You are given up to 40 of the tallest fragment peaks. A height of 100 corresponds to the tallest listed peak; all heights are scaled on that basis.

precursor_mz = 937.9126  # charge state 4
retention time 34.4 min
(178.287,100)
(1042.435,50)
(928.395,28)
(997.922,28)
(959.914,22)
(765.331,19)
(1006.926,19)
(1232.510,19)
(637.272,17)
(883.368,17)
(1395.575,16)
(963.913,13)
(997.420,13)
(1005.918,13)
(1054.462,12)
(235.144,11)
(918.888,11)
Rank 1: MYFLTANHC(cam)GMTTAAIASSMVVYWNYQNSTC(cam)R (low)
Precursor neutral mass: 3747.621 Da
Peaks accounted for:
637.272,y5
765.331,y6
928.395,y7
1042.435,y8

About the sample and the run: The sample was prepared from Escherichia coli. Recorded for this sample: run type: fraction series; strain: K12; material: affinity pull-down eluate from cell lysate; genotype: SPA-tagged yacL; treatment: anti-FLAG pull-down, bait YacL; extract: sulfo-SDA crosslinked tryptic peptides, peptide size exclusion fraction; fraction: SEC fraction 06. Proteins were digested with trypsin. Instrument: Orbitrap Fusion Lumos.